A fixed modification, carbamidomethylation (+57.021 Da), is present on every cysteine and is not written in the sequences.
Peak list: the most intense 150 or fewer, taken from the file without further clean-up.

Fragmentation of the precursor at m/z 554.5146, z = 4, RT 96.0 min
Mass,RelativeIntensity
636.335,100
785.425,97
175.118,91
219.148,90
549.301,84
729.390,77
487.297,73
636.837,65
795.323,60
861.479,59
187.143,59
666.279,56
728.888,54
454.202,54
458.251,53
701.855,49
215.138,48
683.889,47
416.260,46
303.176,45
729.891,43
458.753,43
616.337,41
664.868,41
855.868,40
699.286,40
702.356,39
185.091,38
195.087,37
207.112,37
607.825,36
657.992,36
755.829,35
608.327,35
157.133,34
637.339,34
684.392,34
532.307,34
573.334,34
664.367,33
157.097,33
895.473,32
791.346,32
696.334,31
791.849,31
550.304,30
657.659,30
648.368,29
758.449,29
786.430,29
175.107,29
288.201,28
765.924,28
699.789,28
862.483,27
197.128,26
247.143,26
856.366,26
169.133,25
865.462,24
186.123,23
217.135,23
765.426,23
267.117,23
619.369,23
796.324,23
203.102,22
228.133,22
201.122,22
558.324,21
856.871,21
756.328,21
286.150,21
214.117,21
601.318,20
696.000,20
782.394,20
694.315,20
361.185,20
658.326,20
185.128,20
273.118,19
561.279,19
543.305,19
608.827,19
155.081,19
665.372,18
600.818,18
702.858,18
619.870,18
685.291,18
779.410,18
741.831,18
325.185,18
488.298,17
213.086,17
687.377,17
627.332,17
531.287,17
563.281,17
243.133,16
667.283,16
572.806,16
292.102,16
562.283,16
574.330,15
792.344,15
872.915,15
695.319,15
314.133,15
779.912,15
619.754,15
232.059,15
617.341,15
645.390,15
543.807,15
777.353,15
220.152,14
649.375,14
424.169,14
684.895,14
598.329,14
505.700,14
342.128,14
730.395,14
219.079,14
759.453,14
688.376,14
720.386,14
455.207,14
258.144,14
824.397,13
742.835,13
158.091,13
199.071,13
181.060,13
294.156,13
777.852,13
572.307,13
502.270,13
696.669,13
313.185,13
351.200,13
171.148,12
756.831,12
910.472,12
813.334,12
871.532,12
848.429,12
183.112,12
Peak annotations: 175.118 = y1 +R | 303.176 = y2 +Q | 416.260 = y3 +L | 487.297 = y4 +A | 616.337 = y5 +E | 687.377 = y6 +A | 543.305 = y9++ +REL | 600.818 = y10++ +D | 636.335 = y11++ +A | 701.855 = y12++ +M | 657.659 = y17+++ | 696.000 = y18+++ +D | 813.334 = b7 | 158.091 = y1-NH3 | 286.150 = y2-NH3 | 598.329 = y5-H2O | 627.332 = y11-H2O++ | 454.202 = b4-H2O | 666.279 = b6-H2O | 795.323 = b7-H2O | 699.286 = b12-H2O++ | 755.829 = b13-H2O++ | 791.346 = b14-H2O++ | 855.868 = b15-H2O++ | 313.185 = int ALQ | 342.128 = int PDE | 455.207 = b4-H2O iso1 | 488.298 = y4 iso1 | 543.807 = y9++ iso1 | 601.318 = y10++ iso1 | 617.341 = y5 iso1 | 636.837 = y11++ iso1 | 637.339 = y11++ iso2 | 657.992 = y17+++ iso1 | 658.326 = y17+++ iso2 | 667.283 = b6-H2O iso1 | 688.376 = y6 iso1 | 696.334 = y18+++ iso1 | 696.669 = y18+++ iso2 | 699.789 = b12-H2O++ iso1 | 702.356 = y12++ iso1 | 702.858 = y12++ iso2 | 756.328 = b13-H2O++ iso1 | 756.831 = b13-H2O++ iso2 | 791.849 = b14-H2O++ iso1 | 792.344 = b14-H2O++ iso2 | 796.324 = b7-H2O iso1 | 856.366 = b15-H2O++ iso1 | 856.871 = b15-H2O++ iso2
Possible identities:
1. EDARPDEMADRELAEALQR | very strong
Molecular formula: C89H147N29O35S
Error: -1.9 ppm
Share of listed intensity explained: 37%
Measured neutral mass: 2214.029 Da
Residues whose order the peaks leave open: A3-E7, R11-L13

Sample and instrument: Material from Sparus aurata was analysed. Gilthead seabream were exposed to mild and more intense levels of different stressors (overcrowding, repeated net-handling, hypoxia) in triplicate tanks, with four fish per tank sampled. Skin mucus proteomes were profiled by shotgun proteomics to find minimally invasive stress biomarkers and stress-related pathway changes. For digestion, trypsin was used. Run on Q Exactive.